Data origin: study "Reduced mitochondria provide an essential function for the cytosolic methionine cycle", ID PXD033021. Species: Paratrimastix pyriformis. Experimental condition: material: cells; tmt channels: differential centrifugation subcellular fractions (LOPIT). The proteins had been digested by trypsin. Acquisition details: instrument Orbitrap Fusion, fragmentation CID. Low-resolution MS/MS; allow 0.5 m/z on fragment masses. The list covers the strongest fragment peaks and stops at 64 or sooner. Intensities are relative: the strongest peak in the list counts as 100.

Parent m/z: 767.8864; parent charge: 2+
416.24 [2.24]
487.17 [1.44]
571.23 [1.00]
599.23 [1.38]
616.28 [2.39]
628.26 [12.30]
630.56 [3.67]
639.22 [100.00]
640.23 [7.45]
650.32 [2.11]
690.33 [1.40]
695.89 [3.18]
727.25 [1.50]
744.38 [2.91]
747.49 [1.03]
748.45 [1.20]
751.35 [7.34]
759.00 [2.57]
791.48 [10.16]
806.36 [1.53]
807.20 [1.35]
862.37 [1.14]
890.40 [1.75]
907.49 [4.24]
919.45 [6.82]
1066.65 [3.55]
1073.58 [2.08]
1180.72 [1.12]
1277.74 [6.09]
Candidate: SGIPNFQYPDAAVR (confidence 0.99)
Modifications: none
Backbone bonds with an ion: 7 of 13
Taxon: Paratrimastix pyriformis
Measured neutral mass: 1533.758 Da
Fragment ions:
416.24 [2.24] [y4]
487.17 [1.44] [none]
571.23 [1.00] [none]
599.23 [1.38] [none]
616.28 [2.39] [b6]
628.26 [12.30] [y6]
630.56 [3.67] [y11-H2O++]
639.22 [100.00] [y11++]
640.23 [7.45] [none]
650.32 [2.11] [none]
690.33 [1.40] [none]
695.89 [3.18] [y12++]
727.25 [1.50] [none]
744.38 [2.91] [b7]
747.49 [1.03] [none]
748.45 [1.20] [none]
751.35 [7.34] [none]
759.00 [2.57] [prec-H2O++]
791.48 [10.16] [y7]
806.36 [1.53] [none]
807.20 [1.35] [none]
862.37 [1.14] [none]
890.40 [1.75] [b8-NH3]
907.49 [4.24] [b8]
919.45 [6.82] [y8]
1066.65 [3.55] [y9]
1073.58 [2.08] [none]
1180.72 [1.12] [none]
1277.74 [6.09] [y11]